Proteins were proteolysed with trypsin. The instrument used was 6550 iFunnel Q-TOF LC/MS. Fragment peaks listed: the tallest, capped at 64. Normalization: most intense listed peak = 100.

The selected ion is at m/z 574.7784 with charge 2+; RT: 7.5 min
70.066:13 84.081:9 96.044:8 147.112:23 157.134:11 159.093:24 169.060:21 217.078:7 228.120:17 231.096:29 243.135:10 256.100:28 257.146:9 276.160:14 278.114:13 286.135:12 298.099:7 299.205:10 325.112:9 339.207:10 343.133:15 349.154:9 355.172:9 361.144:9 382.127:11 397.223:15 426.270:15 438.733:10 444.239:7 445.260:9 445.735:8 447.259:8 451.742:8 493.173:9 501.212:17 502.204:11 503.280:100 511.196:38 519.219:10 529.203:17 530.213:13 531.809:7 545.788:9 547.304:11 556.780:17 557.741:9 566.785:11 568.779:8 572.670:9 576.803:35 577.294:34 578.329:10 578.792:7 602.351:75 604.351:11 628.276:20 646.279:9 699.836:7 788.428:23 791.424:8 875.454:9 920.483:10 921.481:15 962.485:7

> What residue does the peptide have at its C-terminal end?
Lysine, i.e. K.

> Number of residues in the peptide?
It contains 11 residues.

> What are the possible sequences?
EGSSWVGGIEK
Confidence: confident, 99%

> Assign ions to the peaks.
* 84.08 = immonium K-NH3
* 147.11 = y1
* 159.09 = immonium W
* 169.06 = b2-H2O
* 243.14 = y5-H2O 2+
* 276.16 = y2
* 503.28 = y5
* 529.20 = b5-H2O
* 602.35 = y6
* 628.28 = b6-H2O
* 646.28 = b6
* 788.43 = y7
* 875.45 = y8
* 962.49 = y9

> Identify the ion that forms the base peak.
It is y5 at m/z 503.280: the last 5 residues (GGIEK), charge 1+.

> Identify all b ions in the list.
b6.